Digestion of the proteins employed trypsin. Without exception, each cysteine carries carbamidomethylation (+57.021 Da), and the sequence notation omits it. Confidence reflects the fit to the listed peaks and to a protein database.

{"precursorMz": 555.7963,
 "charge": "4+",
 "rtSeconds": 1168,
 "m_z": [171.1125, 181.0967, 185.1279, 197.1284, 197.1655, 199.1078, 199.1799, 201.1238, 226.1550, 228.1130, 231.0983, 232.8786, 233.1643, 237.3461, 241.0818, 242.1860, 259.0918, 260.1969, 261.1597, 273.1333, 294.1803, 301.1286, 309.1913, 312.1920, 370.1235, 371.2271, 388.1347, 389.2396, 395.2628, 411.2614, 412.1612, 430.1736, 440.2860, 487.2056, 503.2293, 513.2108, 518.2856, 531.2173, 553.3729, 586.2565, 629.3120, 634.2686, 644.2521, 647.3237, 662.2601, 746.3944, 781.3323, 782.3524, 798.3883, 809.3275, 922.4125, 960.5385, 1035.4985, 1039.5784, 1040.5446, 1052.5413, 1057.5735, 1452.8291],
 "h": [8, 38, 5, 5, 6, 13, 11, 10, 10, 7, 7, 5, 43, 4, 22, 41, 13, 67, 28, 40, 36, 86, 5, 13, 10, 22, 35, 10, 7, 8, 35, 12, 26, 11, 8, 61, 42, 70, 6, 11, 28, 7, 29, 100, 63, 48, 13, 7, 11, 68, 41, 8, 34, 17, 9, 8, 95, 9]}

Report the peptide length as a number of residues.
Residues: 18.

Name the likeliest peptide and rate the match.
HYETMFILKPTLVEEEIK
P(correct): 0.99
Competing matches: none in contention

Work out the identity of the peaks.
int PT-CO (171.1125) | int PT-H2O (181.0967) | int PT (199.1078) | int KP (226.1550) | int ET (231.0983) | int FI-CO (233.1643) | int EE-H2O (241.0818) | y2-H2O+ (242.1860) | int EE (259.0918) | y2+ (260.1969) | int FI (261.1597) | a2+ (273.1333) | int PTL-H2O (294.1803) | b2+ (301.1286) | int PTL (312.1920) | int EEE-H2O (370.1235) | y3-H2O+ (371.2271) | int EEE (388.1347) | y3+ (389.2396) | int PTLV (411.2614) | b3-H2O+ (412.1612) | b3+ (430.1736) | int LKPT (440.2860) | int VEEE (487.2056) | b4-H2O+ (513.2108) | y4+ (518.2856) | b4+ (531.2173) | y5-H2O+ (629.3120) | a5+ (634.2686) | b5-H2O+ (644.2521) | y5+ (647.3237) | b5+ (662.2601) | y6+ (746.3944) | a6+ (781.3323) | b6+ (809.3275) | b7+ (922.4125) | b8+ (1035.4985) | y9-H2O+ (1039.5784) | y9-NH3+ (1040.5446) | y9+ (1057.5735)

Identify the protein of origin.
Small ribosomal subunit protein bS6 (rpsF, P56013, Helicobacter pylori), residues 3 to 20.